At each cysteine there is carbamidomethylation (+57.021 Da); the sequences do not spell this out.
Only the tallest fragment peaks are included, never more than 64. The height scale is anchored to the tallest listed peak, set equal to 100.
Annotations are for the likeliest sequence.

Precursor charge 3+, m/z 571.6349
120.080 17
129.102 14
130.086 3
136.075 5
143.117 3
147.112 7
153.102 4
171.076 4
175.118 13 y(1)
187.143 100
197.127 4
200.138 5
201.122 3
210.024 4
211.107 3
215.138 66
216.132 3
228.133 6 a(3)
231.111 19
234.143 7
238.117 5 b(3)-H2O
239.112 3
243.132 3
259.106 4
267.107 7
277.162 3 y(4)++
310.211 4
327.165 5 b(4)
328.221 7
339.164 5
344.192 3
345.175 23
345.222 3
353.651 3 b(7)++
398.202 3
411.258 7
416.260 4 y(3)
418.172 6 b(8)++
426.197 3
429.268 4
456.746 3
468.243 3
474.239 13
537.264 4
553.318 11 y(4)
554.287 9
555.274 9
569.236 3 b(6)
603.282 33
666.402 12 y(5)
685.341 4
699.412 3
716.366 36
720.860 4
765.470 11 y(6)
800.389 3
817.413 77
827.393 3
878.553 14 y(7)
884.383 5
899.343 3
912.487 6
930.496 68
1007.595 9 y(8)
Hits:
1. TPGAME[Dehydrated]HELVLHQLR (long shot, 30%)
2. T[Dehydrated]PGAMEHELVLHQLR (long shot, 5%)
3. anything else (likely, 65%)
These differ only in where the modification sits.
Neutral mass: 1711.883 Da

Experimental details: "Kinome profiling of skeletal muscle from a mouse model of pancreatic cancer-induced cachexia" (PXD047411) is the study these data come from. Taxonomy: Mus musculus. The sample: strain: C57BL/6J; material: quadriceps muscle; extract: multiplexed kinase inhibitor bead enrichment. The protein sample was treated with trypsin for digestion. Instrument and fragmentation method: Q Exactive HF, HCD.